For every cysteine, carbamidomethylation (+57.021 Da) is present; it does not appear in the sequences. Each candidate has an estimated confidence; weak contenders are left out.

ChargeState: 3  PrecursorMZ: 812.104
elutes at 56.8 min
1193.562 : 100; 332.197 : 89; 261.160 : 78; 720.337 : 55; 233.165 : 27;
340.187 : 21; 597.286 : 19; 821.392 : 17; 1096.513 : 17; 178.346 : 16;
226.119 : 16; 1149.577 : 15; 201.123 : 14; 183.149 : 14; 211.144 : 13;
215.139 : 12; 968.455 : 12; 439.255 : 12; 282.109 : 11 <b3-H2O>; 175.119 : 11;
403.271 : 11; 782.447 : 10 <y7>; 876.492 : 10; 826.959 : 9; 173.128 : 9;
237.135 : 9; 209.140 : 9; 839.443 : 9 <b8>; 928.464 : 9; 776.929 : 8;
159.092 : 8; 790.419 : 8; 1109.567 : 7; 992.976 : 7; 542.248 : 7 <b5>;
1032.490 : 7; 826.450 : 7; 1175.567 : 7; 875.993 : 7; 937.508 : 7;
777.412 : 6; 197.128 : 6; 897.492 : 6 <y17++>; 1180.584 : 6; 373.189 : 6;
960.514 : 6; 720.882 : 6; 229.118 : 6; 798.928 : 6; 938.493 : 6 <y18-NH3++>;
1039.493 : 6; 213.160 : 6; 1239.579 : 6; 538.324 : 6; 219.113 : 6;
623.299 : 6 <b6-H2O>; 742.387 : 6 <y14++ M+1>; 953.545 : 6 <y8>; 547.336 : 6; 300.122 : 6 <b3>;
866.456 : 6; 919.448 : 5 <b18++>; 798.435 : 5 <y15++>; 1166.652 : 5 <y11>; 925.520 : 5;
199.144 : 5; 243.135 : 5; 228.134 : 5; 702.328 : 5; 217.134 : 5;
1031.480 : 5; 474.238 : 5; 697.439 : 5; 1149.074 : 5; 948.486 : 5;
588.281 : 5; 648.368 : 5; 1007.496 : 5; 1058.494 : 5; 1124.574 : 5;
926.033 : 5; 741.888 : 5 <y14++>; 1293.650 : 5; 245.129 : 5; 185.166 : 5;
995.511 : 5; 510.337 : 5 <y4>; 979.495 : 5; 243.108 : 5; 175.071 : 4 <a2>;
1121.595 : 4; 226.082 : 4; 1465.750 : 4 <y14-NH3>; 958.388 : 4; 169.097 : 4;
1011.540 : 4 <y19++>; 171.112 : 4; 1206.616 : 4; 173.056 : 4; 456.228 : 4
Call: DSPLEVVVLNDSGGVK[Carbamyl]NASHLLK
Probability: 40%
Close rivals: none close
Neutral mass: 2433.290 Da

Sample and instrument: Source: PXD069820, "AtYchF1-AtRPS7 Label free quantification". Source organism: Arabidopsis thaliana. Sample conditions: material: whole seedlings; time: 11 days old. Proteins were digested with trypsin. MS instrument: Orbitrap Fusion Lumos | fragmentation: HCD.